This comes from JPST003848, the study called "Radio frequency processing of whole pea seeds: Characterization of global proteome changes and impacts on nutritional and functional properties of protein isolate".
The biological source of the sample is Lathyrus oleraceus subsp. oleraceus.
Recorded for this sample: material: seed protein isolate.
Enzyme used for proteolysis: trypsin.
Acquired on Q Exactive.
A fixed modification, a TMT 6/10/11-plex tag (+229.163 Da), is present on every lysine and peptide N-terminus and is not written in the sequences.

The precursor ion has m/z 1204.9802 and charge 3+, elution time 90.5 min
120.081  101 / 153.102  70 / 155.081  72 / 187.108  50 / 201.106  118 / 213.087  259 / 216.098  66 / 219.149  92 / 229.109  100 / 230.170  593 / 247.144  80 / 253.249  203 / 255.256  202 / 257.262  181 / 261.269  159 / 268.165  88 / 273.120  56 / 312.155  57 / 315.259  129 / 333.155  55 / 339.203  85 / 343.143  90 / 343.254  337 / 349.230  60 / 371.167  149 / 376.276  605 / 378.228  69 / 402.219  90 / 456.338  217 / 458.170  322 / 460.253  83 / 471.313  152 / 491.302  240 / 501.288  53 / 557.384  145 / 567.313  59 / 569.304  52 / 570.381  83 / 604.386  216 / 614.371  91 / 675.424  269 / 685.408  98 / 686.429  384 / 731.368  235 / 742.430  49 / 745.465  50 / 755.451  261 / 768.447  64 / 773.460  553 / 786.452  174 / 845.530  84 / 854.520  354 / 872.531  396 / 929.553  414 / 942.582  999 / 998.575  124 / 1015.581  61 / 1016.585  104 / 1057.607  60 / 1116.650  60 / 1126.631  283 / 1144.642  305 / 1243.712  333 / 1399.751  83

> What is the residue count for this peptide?
It contains 30 residues.

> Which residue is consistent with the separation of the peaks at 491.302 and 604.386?
The spacing comes out at 113.084. That corresponds to leucine or isoleucine (L/I), residue mass 113.084.

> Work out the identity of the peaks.
120.08 [immonium F], 155.08 [int PG], 187.11 [int SV], 213.09 [int PD], 216.10 [int SQ], 219.15 [int FV-CO], 230.17 [tag ion], 247.14 [int FV], 268.17 [int PGL], 273.12 [int GSQ], 312.16 [int PDV], 315.26 [a1], 333.16 [int GQF], 339.20 [int PGLA], 343.14 [int PMN], 343.25 [b1], 376.28 [y1], 456.34 [b2], 458.17 [int PMND], 491.30 [y2], 557.38 [b3], 567.31 [int PGLALD], 604.39 [y3], 675.42 [y4], 686.43 [b4], 745.47 [a5], 755.45 [b5-H2O], 773.46 [b5], 845.53 [y6], 854.52 [b6-H2O], 872.53 [b6], 929.55 [b7], 942.58 [y7], 998.58 [b8-H2O], 1016.59 [b8], 1057.61 [y8], 1116.65 [a9], 1126.63 [b9-H2O], 1144.64 [b9], 1243.71 [b10], 1399.75 [y11]

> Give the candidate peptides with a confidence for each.
LITESVGSQVVGQFVEPDVPMNDPGLALDK
Probability: 0.99

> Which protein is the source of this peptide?
SMP domain-containing protein (KIW84_061670, A0A9D4W6B4, Pisum sativum), residues 104 to 133.